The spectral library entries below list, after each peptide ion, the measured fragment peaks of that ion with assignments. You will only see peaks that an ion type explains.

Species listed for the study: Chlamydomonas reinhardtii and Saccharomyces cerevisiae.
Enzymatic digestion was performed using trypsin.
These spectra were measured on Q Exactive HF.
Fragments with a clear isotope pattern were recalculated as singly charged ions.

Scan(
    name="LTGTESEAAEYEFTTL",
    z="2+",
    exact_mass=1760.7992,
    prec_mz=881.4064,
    ions=[(132.102, 16.4, "y1"), (136.076, 78.5, "Y immonium"), (175.109, 13.1, "int. TT-CO"), (185.093, 25.2, "int. TT-H2O"), (187.145, 35.6, "a2"), (197.130, 10.8, "b2-H2O"), (201.088, 9.0, "int. EA"), (203.103, 46.2, "int. TT"), (215.139, 45.5, "b2"), (221.130, 8.9, "int. FT-CO"), (231.115, 27.0, "int. FT-H2O"), (233.150, 100.0, "y2"), (249.124, 15.2, "int. FT"), (270.109, 12.1, "int. GTE-H2O"), (272.162, 17.6, "b3"), (288.120, 11.5, "int. GTE"), (293.113, 47.9, "int. EY"), (334.197, 12.1, "y3"), (422.156, 11.8, "int. EYE"), (440.181, 11.4, "int. YEF"), (463.256, 9.3, "y4-H2O"), (484.236, 12.1, "b5-H2O"), (718.323, 12.6, "b7"), (771.351, 15.5, "b8-H2O"), (789.361, 17.9, "b8"), (842.386, 20.6, "b9-H2O"), (860.401, 32.6, "b9"), (971.432, 36.4, "b10-H2O"), (989.442, 53.7, "b10"), (1134.501, 12.5, "b11-H2O"), (1152.507, 19.6, "b11"), (1263.553, 10.0, "b12-H2O"), (1281.557, 20.3, "b12")]
)
Confidence: almost certain, 99%

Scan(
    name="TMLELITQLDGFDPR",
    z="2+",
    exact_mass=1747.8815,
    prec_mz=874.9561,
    ions=[(175.119, 6.3, "y1"), (205.101, 8.6, "a2"), (215.139, 3.0, "int. IT"), (217.135, 1.9, "int. ML-CO"), (233.096, 14.6, "b2"), (243.134, 8.6, "int. LE"), (245.131, 1.8, "int. ML"), (254.161, 1.3, "y2-H2O"), (255.145, 2.2, "y2-NH3"), (272.172, 100.0, "y2"), (328.169, 2.0, "b3-H2O"), (346.180, 6.7, "b3"), (356.218, 6.5, "int. LEL"), (360.155, 3.0, "int. FDP"), (374.175, 2.5, "int. MLE"), (447.228, 1.7, "a4"), (457.209, 4.8, "b4-H2O"), (475.223, 10.7, "b4"), (487.259, 1.4, "int. MLEL"), (560.313, 3.0, "a5"), (570.293, 5.2, "b5-H2O"), (588.307, 6.8, "b5"), (591.288, 10.3, "y5"), (683.383, 1.6, "b6-H2O"), (701.394, 1.8, "b6"), (706.316, 5.6, "y6"), (819.399, 5.5, "y7"), (930.435, 1.0, "y8-NH3"), (947.461, 5.2, "y8"), (1048.505, 20.2, "y9"), (1161.592, 10.4, "y10"), (1274.674, 5.2, "y11"), (1403.711, 2.5, "y12"), (1516.804, 1.3, "y13")]
)
Confidence: highly likely, 90%

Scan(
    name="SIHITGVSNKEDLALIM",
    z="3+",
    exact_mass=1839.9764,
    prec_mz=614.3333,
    ions=[(150.058, 88.7, "y1"), (185.130, 11.2, "int. LA"), (197.129, 12.1, "int. IT-H2O"), (201.123, 13.1, "b2"), (215.140, 26.9, "int. IT"), (223.156, 8.4, "int. IH-CO"), (229.118, 12.3, "int. DL"), (251.150, 12.7, "int. IH"), (263.143, 39.2, "y2"), (300.155, 10.1, "int. DLA"), (320.172, 22.1, "b3-H2O"), (338.183, 100.0, "b3"), (451.267, 46.6, "b4"), (552.313, 28.3, "b5"), (609.336, 22.8, "b6"), (697.869, 12.0, "b13++"), (708.406, 47.6, "b7"), (724.876, 7.5, "b14-NH3++"), (789.928, 8.6, "b15++"), (795.434, 7.8, "b8"), (891.467, 8.7, "b9-H2O"), (909.479, 13.9, "b9"), (1166.611, 10.0, "b11"), (1281.646, 25.4, "b12"), (1437.769, 24.7, "a14"), (1465.767, 57.8, "b14")]
)
Confidence: almost certain, 99%